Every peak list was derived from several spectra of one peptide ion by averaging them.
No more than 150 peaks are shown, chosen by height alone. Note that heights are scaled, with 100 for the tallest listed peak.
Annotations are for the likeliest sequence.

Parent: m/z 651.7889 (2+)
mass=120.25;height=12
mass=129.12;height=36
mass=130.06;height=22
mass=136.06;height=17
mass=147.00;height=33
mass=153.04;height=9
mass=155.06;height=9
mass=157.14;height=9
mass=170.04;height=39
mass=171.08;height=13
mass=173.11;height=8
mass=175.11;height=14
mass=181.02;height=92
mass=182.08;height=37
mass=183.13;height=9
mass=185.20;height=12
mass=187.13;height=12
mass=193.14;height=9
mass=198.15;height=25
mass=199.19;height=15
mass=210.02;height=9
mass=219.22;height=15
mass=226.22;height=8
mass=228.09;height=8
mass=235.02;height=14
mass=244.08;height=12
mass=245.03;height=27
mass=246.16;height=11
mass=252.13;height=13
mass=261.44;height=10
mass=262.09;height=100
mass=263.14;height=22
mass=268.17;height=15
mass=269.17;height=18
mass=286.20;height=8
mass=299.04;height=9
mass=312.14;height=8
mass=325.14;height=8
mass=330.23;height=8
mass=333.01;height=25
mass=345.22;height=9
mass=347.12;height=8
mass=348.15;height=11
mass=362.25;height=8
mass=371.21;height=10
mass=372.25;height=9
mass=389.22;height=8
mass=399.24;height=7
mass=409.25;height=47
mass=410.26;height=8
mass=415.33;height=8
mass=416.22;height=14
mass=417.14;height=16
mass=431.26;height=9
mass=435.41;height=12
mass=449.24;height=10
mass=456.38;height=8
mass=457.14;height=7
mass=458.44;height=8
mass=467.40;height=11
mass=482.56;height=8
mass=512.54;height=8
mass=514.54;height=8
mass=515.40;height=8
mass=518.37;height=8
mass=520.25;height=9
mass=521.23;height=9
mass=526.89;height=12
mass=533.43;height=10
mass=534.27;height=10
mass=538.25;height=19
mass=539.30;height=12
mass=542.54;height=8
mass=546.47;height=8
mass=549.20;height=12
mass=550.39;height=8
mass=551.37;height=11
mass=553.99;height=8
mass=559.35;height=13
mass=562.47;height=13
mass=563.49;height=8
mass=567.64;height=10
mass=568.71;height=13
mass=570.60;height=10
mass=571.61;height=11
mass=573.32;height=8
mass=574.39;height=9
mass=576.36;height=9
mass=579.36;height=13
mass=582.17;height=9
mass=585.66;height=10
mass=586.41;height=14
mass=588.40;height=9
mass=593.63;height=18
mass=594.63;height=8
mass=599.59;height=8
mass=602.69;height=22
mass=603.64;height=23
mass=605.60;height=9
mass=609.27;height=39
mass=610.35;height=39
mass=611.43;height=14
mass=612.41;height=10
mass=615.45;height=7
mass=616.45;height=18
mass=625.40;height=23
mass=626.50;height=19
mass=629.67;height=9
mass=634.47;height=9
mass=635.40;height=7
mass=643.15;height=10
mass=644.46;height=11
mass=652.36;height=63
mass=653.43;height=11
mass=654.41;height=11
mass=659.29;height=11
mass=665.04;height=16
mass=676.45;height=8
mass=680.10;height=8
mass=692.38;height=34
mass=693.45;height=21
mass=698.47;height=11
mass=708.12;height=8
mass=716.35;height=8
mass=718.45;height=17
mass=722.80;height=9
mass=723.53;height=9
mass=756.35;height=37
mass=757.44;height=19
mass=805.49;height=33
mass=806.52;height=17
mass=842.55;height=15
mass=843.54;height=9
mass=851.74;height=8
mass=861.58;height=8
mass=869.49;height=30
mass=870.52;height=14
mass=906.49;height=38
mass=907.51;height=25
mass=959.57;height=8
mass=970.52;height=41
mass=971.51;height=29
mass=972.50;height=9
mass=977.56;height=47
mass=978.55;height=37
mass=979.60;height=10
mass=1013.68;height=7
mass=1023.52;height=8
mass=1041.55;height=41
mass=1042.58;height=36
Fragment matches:
y1 +K: 147.00
y3 +FD: 409.25
y4 +E: 538.25
y5 +A: 609.27
y6 +M[Oxidation]: 756.35
y7 +L: 869.49
y8 +T: 970.52
y9 +A: 1041.55
y1-H2O: 129.12
y4-H2O: 520.25
b2-H2O: 244.08
b4-H2O: 416.22
b4-NH3: 417.14
b2 or y2: 262.09
y4-NH3 or y9++: 521.23
y3 13C: 410.26
y6 13C: 757.44
y7 13C: 870.52
y8 13C: 971.51
Potential peptides:
* NM[Oxidation]ATLM[Oxidation]AEFDK	0.99
Formula: C54H87N13O20S2
Explained intensity: 23%
Order not fixed by the main ion series: N1-M2, F9-D10

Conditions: Organism(s): Zea mays. Ion dissociation was performed by HCD. Fragment m/z values are accurate only to about 0.5.